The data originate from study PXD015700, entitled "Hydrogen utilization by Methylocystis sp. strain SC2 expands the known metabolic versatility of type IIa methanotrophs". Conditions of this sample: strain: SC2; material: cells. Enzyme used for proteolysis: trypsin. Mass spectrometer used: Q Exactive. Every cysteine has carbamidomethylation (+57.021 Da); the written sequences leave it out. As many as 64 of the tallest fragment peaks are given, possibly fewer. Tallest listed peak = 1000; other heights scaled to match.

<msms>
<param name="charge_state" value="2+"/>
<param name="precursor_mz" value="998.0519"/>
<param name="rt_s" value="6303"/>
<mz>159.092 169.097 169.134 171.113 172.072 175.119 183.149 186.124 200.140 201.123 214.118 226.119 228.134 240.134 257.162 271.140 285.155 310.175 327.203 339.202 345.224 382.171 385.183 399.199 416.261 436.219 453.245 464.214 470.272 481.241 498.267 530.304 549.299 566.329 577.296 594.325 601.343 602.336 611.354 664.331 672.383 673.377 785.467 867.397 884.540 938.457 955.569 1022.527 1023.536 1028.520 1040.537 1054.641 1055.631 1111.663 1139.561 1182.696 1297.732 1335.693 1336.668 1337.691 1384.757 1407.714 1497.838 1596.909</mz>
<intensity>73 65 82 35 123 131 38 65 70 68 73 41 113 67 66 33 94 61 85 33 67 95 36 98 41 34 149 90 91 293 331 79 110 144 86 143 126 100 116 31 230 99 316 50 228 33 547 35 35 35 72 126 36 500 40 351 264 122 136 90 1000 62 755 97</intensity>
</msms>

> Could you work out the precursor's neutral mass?
1994.089 Da, calculated as (m/z − 1.00728) × 2.

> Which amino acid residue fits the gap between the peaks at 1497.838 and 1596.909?
Here the gap is 99.071, a match for valine (V) with its residue mass of 99.068.

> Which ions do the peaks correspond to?
y15+ 1384.757 | y16+ 1497.838 | y10+ 955.569 | y12+ 1111.663 | y13+ 1182.696 | b5+ 498.267 | y8+ 785.467 | b5-NH3+ 481.241 | y14+ 1297.732 | y7+ 672.383 | y9+ 884.540 | b6-NH3+ 594.325 | y1+ 175.119 | y6+ 601.343 | y11+ 1054.641 | b2+ 172.072 | b6+ 611.354 | int NL 228.134 | b4+ 399.199 | y17+ 1596.909 | b4-NH3+ 382.171 | b3+ 285.155 | a5+ 470.272 | int LNV 327.203 | y5+ 530.304 | int NV 214.118 | b11+ 1040.537 | int NL-CO 200.140 | int IS 201.123 | y3+ 345.224 | a3+ 257.162 | int NV-CO 186.124 | y4+ 416.261 | int VA 171.113 | b11-H2O+ 13C 1023.536 | b11-H2O+ 1022.527

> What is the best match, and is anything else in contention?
{"GNLNVISDAGVAVLAANAGLR": "99%"}

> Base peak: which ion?
It is y15+ at m/z 1384.757: the last 15 residues (SDAGVAVLAANAGLR), charge 1+.